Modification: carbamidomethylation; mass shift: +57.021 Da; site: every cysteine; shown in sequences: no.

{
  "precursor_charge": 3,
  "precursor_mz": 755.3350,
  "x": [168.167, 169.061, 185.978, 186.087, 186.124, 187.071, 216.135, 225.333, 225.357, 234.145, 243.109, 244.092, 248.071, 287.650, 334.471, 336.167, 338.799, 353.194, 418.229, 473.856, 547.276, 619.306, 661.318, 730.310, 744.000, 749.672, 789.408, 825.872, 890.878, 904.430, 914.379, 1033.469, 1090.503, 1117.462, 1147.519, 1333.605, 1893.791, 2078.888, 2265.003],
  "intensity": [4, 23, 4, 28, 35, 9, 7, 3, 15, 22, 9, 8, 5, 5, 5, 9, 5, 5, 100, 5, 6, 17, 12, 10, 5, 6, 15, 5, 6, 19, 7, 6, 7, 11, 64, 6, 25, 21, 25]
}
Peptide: GQGKNEETSGEGGEDKNEPSSK
Certainty: 99%
PTMs: none; Formula: C88H142N28O42; Monoisotopic mass: 2262.9836 Da; Error: -0.2 ppm; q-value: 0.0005; Taxon: Saccharomyces cerevisiae; Stretches of unproven order: G1-Q2, N5-E6, E7-S9, G10-E11, P19-S20, S21-K22
Labelled peaks:
418.229 y_4
1147.519 y_11
186.124 int(GK)
186.087 b_2
1893.791 y_18
169.061 b_2-NH3
234.145 y_2
2078.888 y_20
904.430 y_8
789.408 y_7
661.318 y_6
1117.462 b_11
243.109 b_3
187.071 int(GE)
244.092 int(NE)
1090.503 y_10
914.379 b_9-NH3
216.135 y_2-H2O
1033.469 y_9
749.672 precursor-NH3+++
547.276 y_5
1333.605 y_13
353.194 b_4-H2O
825.872 y_16++

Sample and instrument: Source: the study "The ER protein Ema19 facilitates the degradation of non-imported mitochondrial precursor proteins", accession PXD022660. The study covers Chlamydomonas reinhardtii and Saccharomyces cerevisiae. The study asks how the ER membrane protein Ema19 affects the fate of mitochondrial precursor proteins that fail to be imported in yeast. Conditions of this sample: material: cell lysate; medium: full medium with 2% glucose; extract: GFP-Trap co-immunoprecipitation, on-bead tryptic digest. Proteolysis was carried out with trypsin. Instrument = Q Exactive HF. Fragments with a clear isotope pattern were recalculated as singly charged ions.